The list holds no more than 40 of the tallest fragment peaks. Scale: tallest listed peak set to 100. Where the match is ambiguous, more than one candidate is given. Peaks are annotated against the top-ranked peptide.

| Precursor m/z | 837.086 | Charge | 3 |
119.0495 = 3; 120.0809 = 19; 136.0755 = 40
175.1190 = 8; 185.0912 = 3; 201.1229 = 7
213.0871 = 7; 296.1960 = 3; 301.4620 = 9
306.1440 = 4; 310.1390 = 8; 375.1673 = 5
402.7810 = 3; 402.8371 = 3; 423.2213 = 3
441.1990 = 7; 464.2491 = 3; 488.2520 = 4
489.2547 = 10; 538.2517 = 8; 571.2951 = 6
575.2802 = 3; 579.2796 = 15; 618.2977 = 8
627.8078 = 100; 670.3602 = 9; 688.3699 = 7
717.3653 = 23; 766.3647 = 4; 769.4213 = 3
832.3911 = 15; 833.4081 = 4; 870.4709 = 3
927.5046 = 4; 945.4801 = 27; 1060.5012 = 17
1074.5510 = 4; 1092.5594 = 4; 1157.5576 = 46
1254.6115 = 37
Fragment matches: 120.0809 [immonium F] | 136.0755 [immonium Y] | 175.1190 [y1] | 185.0912 [internal PD-28] | 201.1229 [b2] | 213.0871 [internal PD] | 296.1960 [b3-18] | 306.1440 [internal TGF] | 310.1390 [internal PPD] | 375.1673 [internal LTC[+57.0215]] | 423.2213 [internal PPDI] | 441.1990 [internal PDID] | 488.2520 [internal LTC[+57.0215]L] | 489.2547 [y3] | 538.2517 [internal PPDID] | 575.2802 [b5] | 579.2796 [y9^2+] | 618.2977 [y4] | 627.8078 [y10^2+] | 670.3602 [b6-18] | 688.3699 [b6] | 717.3653 [y5] | 769.4213 [b7-18] | 832.3911 [y6] | 870.4709 [b8-18] | 927.5046 [b9-18] | 945.4801 [y7] | 1060.5012 [y8] | 1074.5510 [b10-18] | 1092.5594 [b10] | 1157.5576 [y9] | 1254.6115 [y10]
ID: VTLTC[+57.0215]LVTGFYPPDIDVEWQR
Match probability: 99%
Other candidates: -
Modifications: carbamidomethylation on C5
Chemical formula: C115H173N27O34S
Theoretical neutral mass: 2508.2359 Da
Matched intensity: 93%
Residues the ladder does not order: V1-T2, L3-C5, V7-F10, W19-Q20

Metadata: The biological material was derived from Sus scrofa domesticus. Digest: trypsin. MS/MS on Q Exactive HF, fragmentation by HCD.